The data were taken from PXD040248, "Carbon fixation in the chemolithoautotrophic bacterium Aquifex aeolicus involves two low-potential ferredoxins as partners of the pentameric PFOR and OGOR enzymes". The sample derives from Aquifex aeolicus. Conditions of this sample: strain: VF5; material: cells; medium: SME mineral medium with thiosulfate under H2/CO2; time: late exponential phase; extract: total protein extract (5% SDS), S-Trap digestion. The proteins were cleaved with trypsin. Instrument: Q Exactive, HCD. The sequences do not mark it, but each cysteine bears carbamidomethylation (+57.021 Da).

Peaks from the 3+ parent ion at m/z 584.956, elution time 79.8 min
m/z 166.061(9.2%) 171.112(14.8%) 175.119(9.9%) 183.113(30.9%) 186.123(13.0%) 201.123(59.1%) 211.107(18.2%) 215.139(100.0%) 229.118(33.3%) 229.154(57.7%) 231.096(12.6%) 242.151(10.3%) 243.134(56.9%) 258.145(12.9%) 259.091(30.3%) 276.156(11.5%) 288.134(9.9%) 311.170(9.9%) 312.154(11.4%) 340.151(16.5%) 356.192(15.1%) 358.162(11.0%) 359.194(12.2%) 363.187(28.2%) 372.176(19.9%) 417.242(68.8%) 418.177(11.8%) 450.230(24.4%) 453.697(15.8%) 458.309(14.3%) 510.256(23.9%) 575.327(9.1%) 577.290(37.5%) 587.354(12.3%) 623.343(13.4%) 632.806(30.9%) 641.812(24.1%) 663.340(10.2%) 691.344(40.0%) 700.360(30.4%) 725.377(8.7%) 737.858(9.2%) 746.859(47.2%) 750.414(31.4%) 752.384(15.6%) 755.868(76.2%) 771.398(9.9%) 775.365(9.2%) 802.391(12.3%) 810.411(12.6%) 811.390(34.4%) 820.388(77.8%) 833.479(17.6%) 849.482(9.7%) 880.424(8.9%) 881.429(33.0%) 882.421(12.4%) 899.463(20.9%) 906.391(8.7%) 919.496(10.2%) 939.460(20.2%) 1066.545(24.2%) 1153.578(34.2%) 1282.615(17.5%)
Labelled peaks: 186.123 is int(GK); 201.123 is int(EV-CO); 211.107 is int(EV-H2O); 215.139 is a2; 229.118 is int(EV); 231.096 is int(EE-CO); 243.134 is b2; 258.145 is y2-H2O; 259.091 is int(EE); 276.156 is y2; 340.151 is int(EEV-H2O); 358.162 is int(EEV); 363.187 is y3; 372.176 is b3; 510.256 is y4; 577.290 is y10^2; 623.343 is y5; 632.806 is y11-H2O^2; 641.812 is y11^2; 691.344 is y12^2; 746.859 is y13-H2O^2; 752.384 is y6; 755.868 is y13^2; 811.390 is y14-H2O^2; 820.388 is y14^2; 881.429 is y7; 1066.545 is y9; 1153.578 is y10; 1282.615 is y11
Call: IEEVESGKEELFSEK (99%)
Modifications: none
Elemental formula: C76H121N17O30
Matched intensity: 62%
Bonds covered: 12 of 14
Protein's organism: Aquifex aeolicus
Neutral mass: 1751.846 Da
Stretches of unproven order: G7-K8, E14-K15
Likely co-fragmented peptide: YHPHGDQAVYEALVR (3+, m/z 585.63): 175.119 is y1; 458.309 is y4; 587.354 is y5; 750.414 is y6; 849.482 is y7; 906.391 is b8